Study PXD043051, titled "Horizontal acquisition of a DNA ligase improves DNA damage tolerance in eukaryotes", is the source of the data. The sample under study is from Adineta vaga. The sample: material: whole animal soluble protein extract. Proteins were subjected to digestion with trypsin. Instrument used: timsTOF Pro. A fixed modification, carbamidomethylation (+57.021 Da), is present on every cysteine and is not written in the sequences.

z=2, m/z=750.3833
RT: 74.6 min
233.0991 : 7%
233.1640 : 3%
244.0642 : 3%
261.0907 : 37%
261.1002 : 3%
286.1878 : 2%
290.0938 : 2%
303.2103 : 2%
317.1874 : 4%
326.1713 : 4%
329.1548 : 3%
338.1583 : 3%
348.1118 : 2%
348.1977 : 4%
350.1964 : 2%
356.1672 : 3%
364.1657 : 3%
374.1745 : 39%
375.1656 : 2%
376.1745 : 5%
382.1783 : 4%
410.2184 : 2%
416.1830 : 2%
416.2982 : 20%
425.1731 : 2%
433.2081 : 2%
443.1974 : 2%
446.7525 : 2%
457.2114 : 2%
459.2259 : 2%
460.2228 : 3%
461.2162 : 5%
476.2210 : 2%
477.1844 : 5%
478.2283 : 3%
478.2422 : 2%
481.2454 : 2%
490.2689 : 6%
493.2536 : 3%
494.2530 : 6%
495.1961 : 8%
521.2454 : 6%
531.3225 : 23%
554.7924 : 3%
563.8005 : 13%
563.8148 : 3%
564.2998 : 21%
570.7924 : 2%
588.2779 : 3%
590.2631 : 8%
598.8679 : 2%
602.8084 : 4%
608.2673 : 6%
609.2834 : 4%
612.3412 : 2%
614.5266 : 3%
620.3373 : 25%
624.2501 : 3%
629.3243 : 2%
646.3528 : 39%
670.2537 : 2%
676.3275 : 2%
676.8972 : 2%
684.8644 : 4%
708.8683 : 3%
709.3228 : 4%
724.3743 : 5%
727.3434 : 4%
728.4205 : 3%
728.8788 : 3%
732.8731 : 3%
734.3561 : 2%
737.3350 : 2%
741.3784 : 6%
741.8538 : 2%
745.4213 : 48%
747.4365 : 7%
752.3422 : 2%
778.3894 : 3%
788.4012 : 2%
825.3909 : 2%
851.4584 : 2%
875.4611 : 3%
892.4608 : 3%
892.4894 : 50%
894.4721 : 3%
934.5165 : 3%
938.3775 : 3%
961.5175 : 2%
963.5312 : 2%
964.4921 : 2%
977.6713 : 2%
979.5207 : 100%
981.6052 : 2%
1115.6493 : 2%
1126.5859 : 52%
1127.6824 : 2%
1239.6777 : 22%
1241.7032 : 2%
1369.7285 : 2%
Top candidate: MELFSFVDDIKR
Confidence: confident
Mods: none; Molecular formula: C68H106N16O20S; Monoisotopic mass: 1498.7490 Da; Precursor mass error: +2.0 ppm; Bonds covered: 10 of 11; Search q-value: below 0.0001; Neutral mass: 1498.752 Da
Fragment assignments:
y8	979.5207
y9	1126.5859
y7	892.4894
y6	745.4213
y5	646.3528
b3	374.1745
b2	261.0907
y10++	620.3373
y4	531.3225
y10	1239.6777
y3	416.2982
y9++	563.8005
b5-H2O	590.2631
a2	233.0991
y8++	490.2689
b4	521.2454
b5	608.2673
precursor-H2O++	741.3784
y11++	684.8644
internal FSF	382.1783
internal FSF-H2O	364.1657
y7-NH3	875.4611
b3-H2O	356.1672
y9-H2O++	554.7924
y8-H2O	961.5175
b6-H2O	737.3350
internal FSFV	481.2454
y5-NH3	629.3243
y2	303.2103
y7++	446.7525
y2-NH3	286.1878